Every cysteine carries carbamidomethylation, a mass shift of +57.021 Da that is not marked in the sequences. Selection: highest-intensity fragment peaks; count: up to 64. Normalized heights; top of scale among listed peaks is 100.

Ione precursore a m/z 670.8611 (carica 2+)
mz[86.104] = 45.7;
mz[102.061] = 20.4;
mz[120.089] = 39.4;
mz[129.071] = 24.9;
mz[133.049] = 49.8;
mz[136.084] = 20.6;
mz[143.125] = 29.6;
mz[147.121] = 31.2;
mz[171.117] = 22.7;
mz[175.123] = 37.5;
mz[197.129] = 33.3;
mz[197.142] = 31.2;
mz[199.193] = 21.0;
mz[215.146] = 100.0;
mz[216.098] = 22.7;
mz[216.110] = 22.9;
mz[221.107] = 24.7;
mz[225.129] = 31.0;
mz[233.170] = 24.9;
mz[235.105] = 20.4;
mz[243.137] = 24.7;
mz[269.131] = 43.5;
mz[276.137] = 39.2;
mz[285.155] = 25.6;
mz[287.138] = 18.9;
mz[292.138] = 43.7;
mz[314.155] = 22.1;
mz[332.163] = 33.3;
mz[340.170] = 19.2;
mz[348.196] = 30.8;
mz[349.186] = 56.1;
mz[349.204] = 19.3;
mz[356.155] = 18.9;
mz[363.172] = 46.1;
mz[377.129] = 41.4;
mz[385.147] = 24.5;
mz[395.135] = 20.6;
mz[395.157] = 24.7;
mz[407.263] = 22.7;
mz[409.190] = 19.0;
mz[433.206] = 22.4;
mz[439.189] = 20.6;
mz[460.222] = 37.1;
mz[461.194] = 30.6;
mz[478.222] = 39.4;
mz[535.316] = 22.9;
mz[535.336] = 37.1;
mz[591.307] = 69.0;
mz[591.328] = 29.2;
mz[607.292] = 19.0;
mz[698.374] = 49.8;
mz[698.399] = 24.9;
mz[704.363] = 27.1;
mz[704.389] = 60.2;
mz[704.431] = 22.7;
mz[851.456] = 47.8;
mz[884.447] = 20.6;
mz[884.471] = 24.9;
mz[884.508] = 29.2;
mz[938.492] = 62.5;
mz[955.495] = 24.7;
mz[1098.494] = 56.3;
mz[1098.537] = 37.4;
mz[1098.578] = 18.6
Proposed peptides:
* VANTASVYGAFLK (very likely, 90%)
Calculated monoisotopic mass: 1339.7136 Da; Precursor error: -4.4 ppm; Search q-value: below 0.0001; Order not shown by the fragments: V1-A2, S6-V7, G9-A10, F11-K13
Peak assignments: 171.12 [b2] | 285.16 [b3] | 407.26 [y3] | 535.32 [y5] | 698.40 [y6] | 884.47 [y8] | 938.49 [y9-NH3] | 955.50 [y9]
Likely also present: EICSFILESSR (2+), giving 243.14 [b2] | 349.19 [y3] | 478.22 [y4] | 591.31 [y5] | 704.39 [y6] | 851.46 [y7]

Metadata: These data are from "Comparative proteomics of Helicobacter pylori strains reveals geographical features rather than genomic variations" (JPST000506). Digestion was done with trypsin.